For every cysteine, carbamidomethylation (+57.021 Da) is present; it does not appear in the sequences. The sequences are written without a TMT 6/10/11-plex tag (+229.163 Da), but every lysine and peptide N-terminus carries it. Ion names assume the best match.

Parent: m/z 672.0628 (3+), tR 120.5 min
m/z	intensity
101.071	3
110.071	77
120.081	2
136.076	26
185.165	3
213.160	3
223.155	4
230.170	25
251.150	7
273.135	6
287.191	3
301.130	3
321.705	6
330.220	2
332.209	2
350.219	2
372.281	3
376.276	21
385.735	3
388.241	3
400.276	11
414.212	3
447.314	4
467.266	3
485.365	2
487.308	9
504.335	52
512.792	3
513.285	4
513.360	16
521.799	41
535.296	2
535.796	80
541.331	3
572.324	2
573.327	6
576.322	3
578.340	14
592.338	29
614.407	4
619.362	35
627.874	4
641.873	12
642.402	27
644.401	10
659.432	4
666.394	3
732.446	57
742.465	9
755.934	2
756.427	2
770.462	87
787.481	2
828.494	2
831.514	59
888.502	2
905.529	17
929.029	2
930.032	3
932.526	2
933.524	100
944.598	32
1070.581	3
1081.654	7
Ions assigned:
m/z 376.276: y1
m/z 504.335: y2
m/z 619.362: y3
m/z 732.446: y4
m/z 831.514: y5
m/z 944.598: y6
m/z 1081.654: y7
m/z 541.331: y7 2+
m/z 287.191: b1
m/z 400.276: b2
m/z 513.360: b3
m/z 642.402: b4
m/z 770.462: b5
m/z 933.524: b6
m/z 1070.581: b7
m/z 535.796: b7 2+
m/z 592.338: b8 2+
m/z 641.873: b9 2+
m/z 755.934: b11 2+
m/z 487.308: y2-NH3
m/z 372.281: a2
m/z 485.365: a3
m/z 614.407: a4
m/z 742.465: a5
m/z 905.529: a6
m/z 666.394: parent-NH3 3+
m/z 185.165: internal LV-CO
m/z 213.160: internal LV
m/z 223.155: internal HL-CO
m/z 251.150: internal HL
m/z 273.135: internal YH-CO
m/z 301.130: internal YH
m/z 350.219: internal HLV
m/z 414.212: internal YHL
m/z 513.285: internal YHLV
m/z 101.071: imm. Q
m/z 110.071: imm. H
m/z 136.076: imm. Y
m/z 230.170: tag ion
Match: GLLEQYHLVLDQK
Confidence: near certain
Lower-ranked matches: nothing close
PTMs: only the fixed ones | Elemental formula: C87[13C]8H154N20[15N]2O25 | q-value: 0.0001 | Protein match: Beta-glucuronidase (GUSB, O97524) | Measured neutral mass: 2013.167 Da | Order not shown by the fragments: none

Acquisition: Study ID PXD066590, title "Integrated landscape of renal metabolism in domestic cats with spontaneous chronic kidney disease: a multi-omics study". Organism(s): Felis catus. The sample: material: kidney medulla. Digestion enzyme: trypsin. Spectra were acquired on Orbitrap Fusion Lumos.